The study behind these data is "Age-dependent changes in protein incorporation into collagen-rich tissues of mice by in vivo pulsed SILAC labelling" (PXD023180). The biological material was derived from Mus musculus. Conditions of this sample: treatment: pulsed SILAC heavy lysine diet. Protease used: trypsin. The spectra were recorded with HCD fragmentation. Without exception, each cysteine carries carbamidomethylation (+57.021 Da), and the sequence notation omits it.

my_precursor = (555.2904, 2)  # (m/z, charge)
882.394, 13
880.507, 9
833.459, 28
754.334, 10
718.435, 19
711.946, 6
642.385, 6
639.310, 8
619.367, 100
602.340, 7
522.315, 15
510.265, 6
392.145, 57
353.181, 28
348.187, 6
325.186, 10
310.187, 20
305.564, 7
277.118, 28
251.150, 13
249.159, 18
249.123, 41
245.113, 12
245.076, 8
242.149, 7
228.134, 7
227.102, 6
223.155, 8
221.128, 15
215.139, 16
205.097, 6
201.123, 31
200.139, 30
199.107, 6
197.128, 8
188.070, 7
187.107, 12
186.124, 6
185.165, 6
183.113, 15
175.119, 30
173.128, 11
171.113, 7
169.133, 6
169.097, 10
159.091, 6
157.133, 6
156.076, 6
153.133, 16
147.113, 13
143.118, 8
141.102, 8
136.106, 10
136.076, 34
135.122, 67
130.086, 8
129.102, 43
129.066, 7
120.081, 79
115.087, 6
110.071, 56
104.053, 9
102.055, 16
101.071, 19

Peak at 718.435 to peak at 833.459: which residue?
A gap of 115.024 fits aspartate (D), residue mass 115.027.

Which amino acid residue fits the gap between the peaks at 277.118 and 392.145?
The residue matching the gap of 115.027 is aspartate (D), residue mass 115.027.

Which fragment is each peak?
E immonium 102.055; H immonium 110.071; F immonium 120.081; int(VP-CO) 169.133; y(1) 175.119; int(VP) 197.128; int(HI-CO) 223.155; int(ED) 245.076; a(2) 249.123; int(HI) 251.150; b(2) 277.118; y(5)++ 310.187; b(3) 392.145; y(4) 522.315; y(5)-NH3 602.340; y(5) 619.367; y(6) 718.435; y(7) 833.459

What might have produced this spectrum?
#1 FEDVPPHIR (confidence 99%)

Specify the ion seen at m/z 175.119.
m/z 175.119 is identified as y(1), representing the last residue (R), charge 1+.

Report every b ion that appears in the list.
b2 and b3.